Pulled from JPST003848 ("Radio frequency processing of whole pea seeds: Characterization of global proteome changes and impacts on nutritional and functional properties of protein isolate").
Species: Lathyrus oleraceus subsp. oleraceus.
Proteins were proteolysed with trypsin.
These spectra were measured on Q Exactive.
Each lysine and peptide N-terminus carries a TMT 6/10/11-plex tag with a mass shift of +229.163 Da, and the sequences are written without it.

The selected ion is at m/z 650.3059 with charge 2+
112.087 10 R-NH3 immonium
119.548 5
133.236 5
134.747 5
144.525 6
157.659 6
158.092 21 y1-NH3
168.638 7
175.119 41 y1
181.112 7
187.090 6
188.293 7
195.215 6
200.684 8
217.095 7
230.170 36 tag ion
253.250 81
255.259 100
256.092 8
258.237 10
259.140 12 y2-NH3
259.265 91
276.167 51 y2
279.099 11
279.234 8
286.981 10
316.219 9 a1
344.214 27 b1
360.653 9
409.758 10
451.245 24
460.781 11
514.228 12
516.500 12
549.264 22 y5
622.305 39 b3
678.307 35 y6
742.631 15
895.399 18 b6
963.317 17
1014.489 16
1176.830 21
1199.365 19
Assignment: NYDEGSETR
Probability correct: 0.99
Next best: n/a
Modifications: only the fixed ones; Molecular formula: C50[13C]4H83N14[15N]O22; Matched intensity: 36%; Bonds covered: 6 of 8; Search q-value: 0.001